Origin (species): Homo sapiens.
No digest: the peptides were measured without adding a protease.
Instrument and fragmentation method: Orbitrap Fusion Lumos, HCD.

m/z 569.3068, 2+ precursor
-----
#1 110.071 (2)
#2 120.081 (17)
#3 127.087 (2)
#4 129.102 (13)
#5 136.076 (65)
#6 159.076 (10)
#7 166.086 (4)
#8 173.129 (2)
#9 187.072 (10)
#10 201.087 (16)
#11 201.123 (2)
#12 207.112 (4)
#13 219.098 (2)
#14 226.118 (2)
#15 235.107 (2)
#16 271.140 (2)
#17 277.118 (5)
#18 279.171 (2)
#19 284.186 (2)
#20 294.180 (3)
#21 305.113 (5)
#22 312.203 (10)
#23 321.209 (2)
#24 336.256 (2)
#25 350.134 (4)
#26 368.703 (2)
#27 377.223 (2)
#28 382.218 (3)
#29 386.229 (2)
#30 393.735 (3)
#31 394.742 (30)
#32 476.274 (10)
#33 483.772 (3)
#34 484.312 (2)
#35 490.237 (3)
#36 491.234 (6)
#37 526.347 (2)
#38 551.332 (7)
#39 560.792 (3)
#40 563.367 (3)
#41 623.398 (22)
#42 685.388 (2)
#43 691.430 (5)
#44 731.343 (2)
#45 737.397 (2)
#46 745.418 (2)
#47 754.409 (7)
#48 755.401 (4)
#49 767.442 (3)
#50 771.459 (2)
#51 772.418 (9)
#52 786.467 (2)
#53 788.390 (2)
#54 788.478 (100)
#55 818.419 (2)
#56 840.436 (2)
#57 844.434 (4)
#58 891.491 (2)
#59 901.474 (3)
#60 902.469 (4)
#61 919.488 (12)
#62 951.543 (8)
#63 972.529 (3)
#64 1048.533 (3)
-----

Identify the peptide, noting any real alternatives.
- DAYPQRIKF (prob. 99%)

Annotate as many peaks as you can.
mz,ion
166.086,y1
294.180,y2
563.367,y4
691.430,y5
788.478,y6
394.742,y6^2
951.543,y7
476.274,y7^2
187.072,b2
350.134,b3
731.343,b6
844.434,b7
972.529,b8
771.459,y6-17
386.229,y6-17^2
159.076,a2
560.792,precursor-17^2
207.112,internal AY-28
226.118,internal PQ
235.107,internal AY
382.218,internal PQR
526.347,internal QRIK
623.398,internal PQRIK
120.081,immonium F
136.076,immonium Y

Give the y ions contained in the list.
y1, y2, y4, y5, y6 and y7.

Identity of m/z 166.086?
m/z 166.086 is y1: the last residue (F), charge 1+.

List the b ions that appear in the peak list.
b2, b3, b6, b7 and b8.

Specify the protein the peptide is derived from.
Centriole and centriolar satellite protein OFD1 (OFD1, O75665), residues 185 to 193.